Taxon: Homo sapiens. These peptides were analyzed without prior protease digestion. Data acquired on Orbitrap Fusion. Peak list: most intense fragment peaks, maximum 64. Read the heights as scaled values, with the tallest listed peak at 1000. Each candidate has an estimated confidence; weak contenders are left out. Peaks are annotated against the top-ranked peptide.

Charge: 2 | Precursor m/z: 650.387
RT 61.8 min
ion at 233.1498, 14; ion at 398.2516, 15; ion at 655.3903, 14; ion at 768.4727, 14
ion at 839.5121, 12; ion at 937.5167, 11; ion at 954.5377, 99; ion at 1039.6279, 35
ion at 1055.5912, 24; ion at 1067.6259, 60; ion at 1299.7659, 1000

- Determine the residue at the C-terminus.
  That is leucine or isoleucine (L/I).

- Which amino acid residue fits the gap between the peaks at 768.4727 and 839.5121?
  The two peaks differ by 71.0394; this matches alanine (A), residue mass 71.0371.

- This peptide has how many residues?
  It has 11 residues.

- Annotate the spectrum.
  233.15 (y2), 398.25 (b3), 655.39 (b5), 768.47 (b6), 839.51 (b7), 937.52 (b8-NH3), 954.54 (b8), 1039.63 (a9), 1067.63 (b9), 1299.77 (precursor)

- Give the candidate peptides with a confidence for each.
  RIQKELADITL (near certain, 99%)

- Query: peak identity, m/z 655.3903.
  The peak at m/z 655.3903 is b5: the first 5 residues (RIQKE), charge 1+.

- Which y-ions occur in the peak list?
  y2.

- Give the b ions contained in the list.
  b3, b5, b6, b7, b8 and b9.